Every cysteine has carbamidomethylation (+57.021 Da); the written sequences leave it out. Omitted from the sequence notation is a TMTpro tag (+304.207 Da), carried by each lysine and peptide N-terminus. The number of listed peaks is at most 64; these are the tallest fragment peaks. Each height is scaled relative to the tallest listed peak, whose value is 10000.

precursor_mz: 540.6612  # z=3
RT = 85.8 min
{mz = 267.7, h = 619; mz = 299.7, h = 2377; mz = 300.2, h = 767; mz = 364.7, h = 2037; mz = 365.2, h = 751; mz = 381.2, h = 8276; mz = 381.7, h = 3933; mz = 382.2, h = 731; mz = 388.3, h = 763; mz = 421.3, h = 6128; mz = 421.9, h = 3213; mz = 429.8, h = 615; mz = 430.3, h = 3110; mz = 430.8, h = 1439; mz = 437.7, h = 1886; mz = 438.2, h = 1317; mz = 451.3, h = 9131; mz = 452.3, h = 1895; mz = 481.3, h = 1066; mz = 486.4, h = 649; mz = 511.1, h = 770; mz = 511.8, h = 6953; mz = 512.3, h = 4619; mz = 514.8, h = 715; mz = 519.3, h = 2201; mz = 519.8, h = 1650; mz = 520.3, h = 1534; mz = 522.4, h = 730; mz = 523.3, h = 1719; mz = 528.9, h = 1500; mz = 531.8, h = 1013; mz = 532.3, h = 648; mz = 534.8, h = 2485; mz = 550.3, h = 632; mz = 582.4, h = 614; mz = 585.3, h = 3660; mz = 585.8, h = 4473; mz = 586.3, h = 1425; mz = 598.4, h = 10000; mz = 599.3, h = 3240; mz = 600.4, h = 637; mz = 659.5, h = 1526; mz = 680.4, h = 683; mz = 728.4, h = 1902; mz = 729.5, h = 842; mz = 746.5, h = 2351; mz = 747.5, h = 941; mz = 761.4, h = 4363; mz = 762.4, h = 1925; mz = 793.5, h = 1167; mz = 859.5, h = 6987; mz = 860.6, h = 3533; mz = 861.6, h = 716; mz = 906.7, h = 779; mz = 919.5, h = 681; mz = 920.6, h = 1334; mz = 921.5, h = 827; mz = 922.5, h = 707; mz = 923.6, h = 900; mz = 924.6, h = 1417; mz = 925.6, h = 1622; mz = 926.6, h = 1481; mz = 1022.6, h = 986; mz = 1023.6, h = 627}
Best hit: LQLSLYM(ox)K
Match probability: 0.99
Calculated mass: 1618.9613 Da
Explained intensity: 64%
Protein's organism: Homo sapiens
Residues the ladder does not order: L1-L3
Marked peaks: 299.7 -> y2^2 | 364.7 -> b4-H2O^2 | 381.2 -> y3^2 | 421.3 -> b5-H2O^2 | 430.3 -> b5^2 | 437.7 -> y4^2 | 451.3 -> y1 | 452.3 -> y1 M+1 | 481.3 -> y5^2 | 511.8 -> b6^2 | 528.9 -> y6-H2O^2 | 534.8 -> precursor-H2O^3 | 585.3 -> b7^2 | 598.4 -> y2 | 599.3 -> y2 M+1 | 659.5 -> b3 | 728.4 -> b4-H2O | 729.5 -> b4-H2O M+1 | 746.5 -> b4 | 747.5 -> b4 M+1 | 761.4 -> y3 | 762.4 -> y3 M+1 | 859.5 -> b5 | 860.6 -> b5 M+1 | 1022.6 -> b6 | 1023.6 -> b6 M+1

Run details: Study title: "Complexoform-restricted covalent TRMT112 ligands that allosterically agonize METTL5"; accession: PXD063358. The sample was obtained from Homo sapiens. The sample: strain: Ramos; material: cells; extract: streptavidin enrichment of probe-labelled proteins (protein-directed ABPP); method: TMT multiplex, MS3, Orbitrap; multiplexed conditions: DMSO or competitors FWG-1A, FWG-1B, FWG-2A, FWG-2B (50 µM, 3 h) followed by alkyne probes FWG-3A, FWG-3B, FWG-4A, FWG-4B (10 µM, 1 h); fraction: 01. Proteolysis: trypsin. Precursors were fragmented using CID. Fragment m/z values are accurate only to about 0.5.